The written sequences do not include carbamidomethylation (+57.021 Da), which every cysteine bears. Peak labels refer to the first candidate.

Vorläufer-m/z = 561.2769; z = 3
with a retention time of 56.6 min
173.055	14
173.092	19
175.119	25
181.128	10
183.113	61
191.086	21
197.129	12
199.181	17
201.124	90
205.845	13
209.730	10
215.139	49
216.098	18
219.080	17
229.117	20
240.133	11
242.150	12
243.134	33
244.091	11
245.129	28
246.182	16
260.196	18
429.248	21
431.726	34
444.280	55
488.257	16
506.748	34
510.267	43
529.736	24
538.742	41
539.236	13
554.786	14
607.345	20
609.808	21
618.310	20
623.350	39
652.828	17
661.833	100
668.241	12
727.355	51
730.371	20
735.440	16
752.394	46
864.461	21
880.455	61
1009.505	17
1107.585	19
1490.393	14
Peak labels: {"y2 +IK": 260.196, "y4 +PS": 444.280, "y5 +Y": 607.345, "y6 +K": 735.440, "y9 +NEE": 1107.585, "y10^2 +Q": 618.310, "y11^2 +S": 661.833, "y12^2 +M": 727.355, "b2 +EV": 229.117, "y8-H2O^2": 488.257, "y10-NH3^2": 609.808, "y11-H2O^2": 652.828, "b9-NH3^2": 529.736, "a2": 201.124}
First choice: EVMSQNEEKYPSIK (confidence 0.99)
Mods: none | Molecular formula: C72H116N18O26S | Calculated mass: 1680.8029 Da | Cleavages seen: 8 of 13 | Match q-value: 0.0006 | Residues whose order the peaks leave open: E1-V2, N6-E8, P11-S12, I13-K14
Likely interfering peptide: LEQEIATYR, charge 2, m/z 561.79; its peaks: y1 175.119, b2 243.134, y4 510.267, y5 623.350, y6 752.394, y7 880.455

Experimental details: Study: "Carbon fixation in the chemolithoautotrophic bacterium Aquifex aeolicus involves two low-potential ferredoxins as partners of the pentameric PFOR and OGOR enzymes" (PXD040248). The origin of the sample is Aquifex aeolicus. Sample details: strain: VF5; material: cells; medium: SME mineral medium with thiosulfate under H2/CO2; time: late exponential phase; extract: total protein extract (5% SDS), S-Trap digestion. enzyme=trypsin. Acquisition details: instrument Q Exactive, fragmentation HCD.